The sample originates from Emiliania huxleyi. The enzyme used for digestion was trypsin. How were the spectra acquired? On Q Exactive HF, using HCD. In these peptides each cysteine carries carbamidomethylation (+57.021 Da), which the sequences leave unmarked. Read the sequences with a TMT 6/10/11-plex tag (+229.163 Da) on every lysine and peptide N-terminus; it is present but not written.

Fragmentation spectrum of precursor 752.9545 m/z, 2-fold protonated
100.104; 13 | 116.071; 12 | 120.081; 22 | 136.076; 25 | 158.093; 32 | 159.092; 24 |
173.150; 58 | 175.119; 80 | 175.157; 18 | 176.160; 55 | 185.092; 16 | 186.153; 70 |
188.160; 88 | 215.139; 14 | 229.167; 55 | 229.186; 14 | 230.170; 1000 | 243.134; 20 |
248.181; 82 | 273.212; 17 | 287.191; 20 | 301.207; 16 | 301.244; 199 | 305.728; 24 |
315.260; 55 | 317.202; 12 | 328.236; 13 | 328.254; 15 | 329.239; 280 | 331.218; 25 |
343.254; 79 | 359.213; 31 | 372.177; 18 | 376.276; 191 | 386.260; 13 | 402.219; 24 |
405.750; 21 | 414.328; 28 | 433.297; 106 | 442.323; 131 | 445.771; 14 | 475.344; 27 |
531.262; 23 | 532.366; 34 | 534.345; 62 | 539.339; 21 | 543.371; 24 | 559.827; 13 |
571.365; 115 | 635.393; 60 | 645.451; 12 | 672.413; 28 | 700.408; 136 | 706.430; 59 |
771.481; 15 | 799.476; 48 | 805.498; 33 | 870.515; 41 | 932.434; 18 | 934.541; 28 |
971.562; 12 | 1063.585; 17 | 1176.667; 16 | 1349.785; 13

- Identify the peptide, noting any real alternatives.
  VLEEVATTGK, 0.99

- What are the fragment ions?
  215.139 = internal LE-CO | 230.170 = whole tag | 243.134 = internal LE | 301.244 = a1+ | 329.239 = b1+ | 372.177 = internal LEE | 376.276 = y1+ | 414.328 = a2+ | 433.297 = y2+ | 442.323 = b2+ | 534.345 = y3+ | 543.371 = a3+ | 571.365 = b3+ | 635.393 = y4+ | 672.413 = a4+ | 700.408 = b4+ | 706.430 = y5+ | 771.481 = a5+ | 799.476 = b5+ | 805.498 = y6+ | 870.515 = b6+ | 934.541 = y7+ | 971.562 = b7+ | 1063.585 = y8+ | 1176.667 = y9+